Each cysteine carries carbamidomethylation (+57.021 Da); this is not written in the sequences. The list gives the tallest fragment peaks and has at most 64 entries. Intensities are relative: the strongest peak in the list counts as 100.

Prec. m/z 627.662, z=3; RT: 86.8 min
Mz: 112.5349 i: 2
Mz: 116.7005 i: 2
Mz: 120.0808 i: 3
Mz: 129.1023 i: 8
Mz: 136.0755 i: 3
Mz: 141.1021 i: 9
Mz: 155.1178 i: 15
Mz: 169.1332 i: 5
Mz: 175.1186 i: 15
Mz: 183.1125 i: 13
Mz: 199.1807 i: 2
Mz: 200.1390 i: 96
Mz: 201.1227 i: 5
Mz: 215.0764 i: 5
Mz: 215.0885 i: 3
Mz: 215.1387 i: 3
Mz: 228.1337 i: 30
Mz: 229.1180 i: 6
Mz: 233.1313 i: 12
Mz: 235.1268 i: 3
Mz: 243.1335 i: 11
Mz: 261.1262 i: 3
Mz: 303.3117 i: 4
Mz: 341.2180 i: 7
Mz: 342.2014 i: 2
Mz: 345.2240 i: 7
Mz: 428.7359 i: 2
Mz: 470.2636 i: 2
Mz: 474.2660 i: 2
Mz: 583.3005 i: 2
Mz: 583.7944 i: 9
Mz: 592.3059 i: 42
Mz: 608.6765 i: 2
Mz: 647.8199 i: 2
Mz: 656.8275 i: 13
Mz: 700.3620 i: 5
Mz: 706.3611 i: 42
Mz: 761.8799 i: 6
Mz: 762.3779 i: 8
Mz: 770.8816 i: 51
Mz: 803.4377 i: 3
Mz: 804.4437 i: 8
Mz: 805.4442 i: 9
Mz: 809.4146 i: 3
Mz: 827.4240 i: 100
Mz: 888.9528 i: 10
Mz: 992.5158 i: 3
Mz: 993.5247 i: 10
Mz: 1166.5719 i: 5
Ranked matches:
1. NIIEVEPTERPEEVAR	99%
Monoisotopic mass: 1879.9640 Da; Matched intensity: 78%; Backbone bonds with an ion: 10 of 15; From protein: Collagen alpha-6(VI) chain (COL6A6, A0A2B4SLF6); Species: Stylophora pistillata; Observed mass: 1879.964 Da
Fragment ions: 175.1186 is y1, 200.1390 is a2, 201.1227 is internal EV-CO, 215.1387 is internal IE-CO, 228.1337 is b2, 229.1180 is internal EV, 243.1335 is internal IE, 341.2180 is b3, 342.2014 is internal IEV, 345.2240 is y3, 428.7359 is y7^2+, 470.2636 is b4, 474.2660 is y4, 583.3005 is y10-H2O^2+, 583.7944 is y10-NH3^2+, 592.3059 is y10^2+, 647.8199 is y11-H2O^2+, 656.8275 is y11^2+, 700.3620 is y6, 706.3611 is y12^2+, 761.8799 is y13-H2O^2+, 762.3779 is y13-H2O^2+ isotope, 770.8816 is y13^2+, 809.4146 is b14-H2O^2+, 827.4240 is y14^2+, 1166.5719 is y10-NH3

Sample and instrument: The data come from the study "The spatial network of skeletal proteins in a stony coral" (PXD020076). The material is from Stylophora pistillata. Conditions of this sample: material: skeleton (cleaned skeletal powder); treatment: BS3 cross-linking; extract: EDTA-soluble skeletal organic matrix. The peptides come from proteins digested with trypsin. Data acquired on Q Exactive HF.